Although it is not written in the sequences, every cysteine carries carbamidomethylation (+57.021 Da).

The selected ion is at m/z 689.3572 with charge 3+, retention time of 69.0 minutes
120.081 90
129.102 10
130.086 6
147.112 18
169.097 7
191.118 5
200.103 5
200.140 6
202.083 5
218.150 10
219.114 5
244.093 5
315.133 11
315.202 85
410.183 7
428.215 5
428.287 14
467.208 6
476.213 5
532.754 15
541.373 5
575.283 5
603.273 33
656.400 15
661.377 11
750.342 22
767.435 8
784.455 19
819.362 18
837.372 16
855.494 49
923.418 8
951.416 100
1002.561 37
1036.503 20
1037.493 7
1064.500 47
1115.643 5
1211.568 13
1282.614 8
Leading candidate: RTETDFSNLFAQDLLPAK
Certainty: high
Competing matches: none
PTMs: none | Elemental formula: C92H144N24O30 | Calculated monoisotopic mass: 2065.0480 Da | Precursor error: +0.8 ppm | Share of listed intensity explained: 96% | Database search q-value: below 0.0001 | Measured neutral mass: 2065.050 Da | Residues whose order the peaks leave open: R1-D5
Labelled peaks: {"147.112": "y1", "218.150": "y2", "315.202": "y3", "428.287": "y4", "541.373": "y5", "656.400": "y6", "784.455": "y7", "855.494": "y8", "1002.561": "y9", "1115.643": "y10", "603.273": "b5", "750.342": "b6", "837.372": "b7", "951.416": "b8", "476.213": "b8^2", "1064.500": "b9", "532.754": "b9^2", "1211.568": "b10", "1282.614": "b11", "129.102": "y1-H2O", "130.086": "y1-NH3", "200.140": "y2-H2O", "767.435": "y7-NH3", "819.362": "b7-H2O", "410.183": "b7-H2O^2", "467.208": "b8-H2O^2", "923.418": "a8", "1036.503": "a9", "169.097": "internal PA", "191.118": "internal FA-CO", "200.103": "internal AQ", "202.083": "internal SN", "219.114": "internal FA", "244.093": "internal QD", "428.215": "internal AQDL", "120.081": "immonium F"}

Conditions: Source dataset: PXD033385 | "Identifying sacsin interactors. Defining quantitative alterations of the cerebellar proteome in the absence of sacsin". The study's record names Homo sapiens and Mus musculus. The digest was prepared with trypsin. These are HCD spectra.